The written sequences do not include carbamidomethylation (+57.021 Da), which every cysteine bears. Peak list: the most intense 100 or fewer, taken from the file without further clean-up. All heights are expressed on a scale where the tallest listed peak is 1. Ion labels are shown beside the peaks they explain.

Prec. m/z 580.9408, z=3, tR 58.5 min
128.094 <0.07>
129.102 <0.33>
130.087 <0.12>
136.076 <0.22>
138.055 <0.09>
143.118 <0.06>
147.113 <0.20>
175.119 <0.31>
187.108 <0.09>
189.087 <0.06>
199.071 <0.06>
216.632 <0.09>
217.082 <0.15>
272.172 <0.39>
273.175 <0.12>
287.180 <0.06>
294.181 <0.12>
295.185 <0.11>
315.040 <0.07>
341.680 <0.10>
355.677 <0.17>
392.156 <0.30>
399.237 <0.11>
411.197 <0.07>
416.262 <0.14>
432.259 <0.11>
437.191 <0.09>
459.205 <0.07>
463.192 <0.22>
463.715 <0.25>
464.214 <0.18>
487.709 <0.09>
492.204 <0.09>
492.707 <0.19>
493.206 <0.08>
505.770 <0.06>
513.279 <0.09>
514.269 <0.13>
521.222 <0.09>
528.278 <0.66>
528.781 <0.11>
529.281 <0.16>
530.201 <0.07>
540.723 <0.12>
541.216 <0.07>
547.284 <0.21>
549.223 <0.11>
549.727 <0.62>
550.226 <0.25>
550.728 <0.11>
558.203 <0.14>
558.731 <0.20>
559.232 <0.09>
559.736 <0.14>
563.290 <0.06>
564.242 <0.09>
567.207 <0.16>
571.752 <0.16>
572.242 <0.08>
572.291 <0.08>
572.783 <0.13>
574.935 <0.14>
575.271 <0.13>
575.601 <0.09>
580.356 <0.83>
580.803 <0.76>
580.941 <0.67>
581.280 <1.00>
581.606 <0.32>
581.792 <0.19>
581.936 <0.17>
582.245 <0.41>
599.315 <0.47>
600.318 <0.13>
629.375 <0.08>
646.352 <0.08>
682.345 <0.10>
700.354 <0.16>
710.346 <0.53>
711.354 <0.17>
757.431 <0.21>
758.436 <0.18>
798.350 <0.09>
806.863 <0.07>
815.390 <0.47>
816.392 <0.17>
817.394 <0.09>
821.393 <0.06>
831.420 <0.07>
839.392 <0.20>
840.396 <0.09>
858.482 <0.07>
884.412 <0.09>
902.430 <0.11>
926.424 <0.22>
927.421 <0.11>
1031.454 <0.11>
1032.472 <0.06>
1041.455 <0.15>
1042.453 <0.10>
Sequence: no reliable match

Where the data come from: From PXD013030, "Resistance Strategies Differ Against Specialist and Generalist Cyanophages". For digestion, trypsin was used. The fragmentation method was HCD, and the measurements were made on Q Exactive.